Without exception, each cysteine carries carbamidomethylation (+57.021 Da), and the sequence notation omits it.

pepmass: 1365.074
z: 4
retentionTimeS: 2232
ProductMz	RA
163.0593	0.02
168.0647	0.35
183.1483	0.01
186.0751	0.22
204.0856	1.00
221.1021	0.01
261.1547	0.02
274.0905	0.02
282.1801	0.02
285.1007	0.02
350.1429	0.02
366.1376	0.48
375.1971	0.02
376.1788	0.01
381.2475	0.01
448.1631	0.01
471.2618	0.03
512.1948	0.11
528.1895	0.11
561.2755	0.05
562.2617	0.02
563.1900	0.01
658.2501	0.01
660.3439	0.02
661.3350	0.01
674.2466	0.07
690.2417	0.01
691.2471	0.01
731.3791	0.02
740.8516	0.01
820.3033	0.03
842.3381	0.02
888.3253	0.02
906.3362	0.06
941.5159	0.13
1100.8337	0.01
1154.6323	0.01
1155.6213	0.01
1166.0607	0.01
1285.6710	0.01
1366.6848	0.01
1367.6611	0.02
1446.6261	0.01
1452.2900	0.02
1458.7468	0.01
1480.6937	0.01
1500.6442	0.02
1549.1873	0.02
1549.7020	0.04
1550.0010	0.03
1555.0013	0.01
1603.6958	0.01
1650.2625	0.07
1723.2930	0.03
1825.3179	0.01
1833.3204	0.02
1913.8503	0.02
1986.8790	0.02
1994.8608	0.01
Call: M(+15.99)HYDQSQPPYYNVTAMNVPIAVWNGGK with an N-glycan of about 2361 Da, composition not settled
Assignment confidence: fairly high
Other contenders: nothing close
Precursor neutral mass: 5456.267 Da
What each peak is: 168.0647 HexNAc-2H2O oxonium | 186.0751 HexNAc-H2O oxonium | 204.0856 HexNAc oxonium | 221.1021 b(2)-64 | 261.1547 y(3) | 274.0905 NeuAc-H2O oxonium | 282.1801 int PIA | 285.1007 b(2) | 366.1376 HexHexNAc oxonium | 375.1971 y(4) | 381.2475 int VPIA | 448.1631 b(3) | 471.2618 y(9)^2+ | 528.1895 Hex2HexNAc oxonium | 561.2755 y(5) | 563.1900 b(4) | 660.3439 y(6) | 691.2471 b(5) | 731.3791 y(7) | 842.3381 b(7)-64 | 888.3253 b(7)-18 | 906.3362 b(7) | 941.5159 y(9) | 1154.6323 y(11) | 1285.6710 y(12) | 1650.2625 Y1^2+ | 1913.8503 Y4^2+ | 1994.8608 Y5^2+

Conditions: Digestion enzyme: trypsin. Ions fragmented via HCD.